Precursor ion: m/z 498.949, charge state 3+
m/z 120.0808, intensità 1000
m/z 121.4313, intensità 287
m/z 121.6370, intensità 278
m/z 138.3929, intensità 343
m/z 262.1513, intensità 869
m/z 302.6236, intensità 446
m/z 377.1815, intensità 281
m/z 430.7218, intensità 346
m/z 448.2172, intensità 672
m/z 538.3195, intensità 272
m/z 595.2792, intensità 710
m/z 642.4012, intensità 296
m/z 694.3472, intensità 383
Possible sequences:
#1 IKFDAILVFADSR (probable, 90%)
PTMs: none
Calculated monoisotopic mass: 1493.8242 Da
Intensity explained: 63%
Bond coverage: 5 of 12
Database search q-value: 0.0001
Organism: Aspergillus brasiliensis
Precursor neutral mass: 1493.825 Da
Residues the ladder does not order: I1-L7, S12-R13
Explained peaks:
- F immonium, 120.0808
- y2, 262.1513
- y3, 377.1815
- y4, 448.2172
- y5, 595.2792
- y6, 694.3472

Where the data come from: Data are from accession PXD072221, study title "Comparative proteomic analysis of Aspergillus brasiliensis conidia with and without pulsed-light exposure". The specimen is from Aspergillus brasiliensis CBS 101740. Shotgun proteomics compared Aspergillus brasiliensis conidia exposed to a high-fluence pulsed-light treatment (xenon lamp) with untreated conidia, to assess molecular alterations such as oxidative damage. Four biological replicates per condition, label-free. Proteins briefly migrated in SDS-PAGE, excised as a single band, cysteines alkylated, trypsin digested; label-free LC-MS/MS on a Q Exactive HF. Experimental condition: strain: CBS 101740; material: conidia; treatment: pulsed light; dose: 1.24 J/cm2. The proteins were cleaved with trypsin. Acquired on Q Exactive HF.